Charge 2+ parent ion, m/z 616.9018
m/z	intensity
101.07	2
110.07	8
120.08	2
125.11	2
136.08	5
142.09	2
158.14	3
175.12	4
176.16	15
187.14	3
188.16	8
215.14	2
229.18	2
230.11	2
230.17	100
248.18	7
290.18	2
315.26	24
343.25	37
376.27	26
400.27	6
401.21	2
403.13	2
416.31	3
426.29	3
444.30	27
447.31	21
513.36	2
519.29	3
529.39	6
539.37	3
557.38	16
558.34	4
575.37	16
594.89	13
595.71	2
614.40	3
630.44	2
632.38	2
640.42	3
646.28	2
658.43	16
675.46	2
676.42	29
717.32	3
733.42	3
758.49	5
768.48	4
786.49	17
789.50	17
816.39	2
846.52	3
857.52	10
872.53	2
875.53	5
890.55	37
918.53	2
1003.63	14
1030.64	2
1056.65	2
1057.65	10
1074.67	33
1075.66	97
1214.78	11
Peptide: (tmt)-LTLTQAK(tmt), 99%
Mods: a TMT 6/10/11-plex tag on the N-terminus and a TMT 6/10/11-plex tag on K7
Calculated monoisotopic mass: 1231.7906 Da
Error: -1.2 ppm
Explained intensity: 60%
Backbone bonds with an ion: 6 of 6
Measured neutral mass: 1231.789 Da
Order taken from the database: none
Peaks accounted for: y1 at 376.27, y2 at 447.31, y3 at 575.37, y4 at 676.42, y5 at 789.50, y6 at 890.55, b1 at 343.25, b2 at 444.30, b3 at 557.38, b4 at 658.43, b5 at 786.49, b6 at 857.52, y3-NH3 at 558.34, y6-H2O at 872.53, b2-H2O at 426.29, b3-H2O at 539.37, b4-H2O at 640.42, b5-H2O at 768.48, a1 at 315.26, a2 at 416.31, a3 at 529.39, a4 at 630.44, a5 at 758.49, TL-CO internal at 187.14, TL internal at 215.14, TQ internal at 230.11, imm(Q) at 101.07, tag ion at 230.17

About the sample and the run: Sampled organism(s): Nematostella vectensis. Sample details: material: decellularized mesoglea (extracellular matrix). Digest: trypsin. Spectrometer: Q Exactive.